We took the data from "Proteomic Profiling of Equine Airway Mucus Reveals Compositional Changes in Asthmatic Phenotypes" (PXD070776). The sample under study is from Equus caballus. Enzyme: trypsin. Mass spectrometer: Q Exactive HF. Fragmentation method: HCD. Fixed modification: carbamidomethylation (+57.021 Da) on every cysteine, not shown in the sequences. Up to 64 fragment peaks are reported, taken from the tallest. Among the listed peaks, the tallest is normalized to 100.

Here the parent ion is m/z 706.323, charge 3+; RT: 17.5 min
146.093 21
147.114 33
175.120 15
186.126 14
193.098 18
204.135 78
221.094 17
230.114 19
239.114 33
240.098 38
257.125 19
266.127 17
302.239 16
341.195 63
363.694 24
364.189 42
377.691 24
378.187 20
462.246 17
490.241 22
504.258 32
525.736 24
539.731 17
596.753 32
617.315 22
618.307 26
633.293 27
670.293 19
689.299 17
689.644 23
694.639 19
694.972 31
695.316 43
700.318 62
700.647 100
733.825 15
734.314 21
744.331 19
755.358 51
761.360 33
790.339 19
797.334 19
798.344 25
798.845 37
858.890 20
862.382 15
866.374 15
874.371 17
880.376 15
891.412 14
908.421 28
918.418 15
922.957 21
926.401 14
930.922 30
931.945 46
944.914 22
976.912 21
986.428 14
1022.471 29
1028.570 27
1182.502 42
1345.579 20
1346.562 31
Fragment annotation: y1 = 147.114; y2 = 204.135; y3 = 341.195; y4 = 504.258; y5 = 633.293; y6 = 761.360; y7 = 908.421; y8 = 1022.471; y9 = 1182.502; y10 = 1345.579; y13 2+ = 874.371; y14 2+ = 930.922; b2 = 257.125; y2-H2O = 186.126; y6-NH3 = 744.331; y7-NH3 = 891.412; y12-NH3 2+ = 797.334; y15-NH3 2+ = 986.428; b2-H2O = 239.114; b2-NH3 = 240.098; b4-NH3 = 490.241; b5-H2O = 617.315; b5-NH3 = 618.307; b6-NH3 = 755.358; b6-H2O 2+ = 377.691; b6-NH3 2+ = 378.187; b7-NH3 = 918.418; b8-NH3 2+ = 539.731; b9-NH3 2+ = 596.753; b10-NH3 2+ = 670.293; b11-H2O 2+ = 733.825; b11-NH3 2+ = 734.314; b12-H2O 2+ = 798.344; b12-NH3 2+ = 798.845; b13-NH3 2+ = 880.376; b15-H2O 2+ = 976.912; precursor-H2O 3+ = 700.318; precursor-NH3 3+ = 700.647; internal HQ = 266.127
Peptide call: QQLHQHYCNFQEYHGK (confident)
Modified residues: only the fixed ones
Bonds covered: 12 of 15
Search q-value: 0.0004
From protein: Interferon induced protein with tetratricopeptide repeats 3 (IFIT3, F6RN56)
Observed mass: 2115.947 Da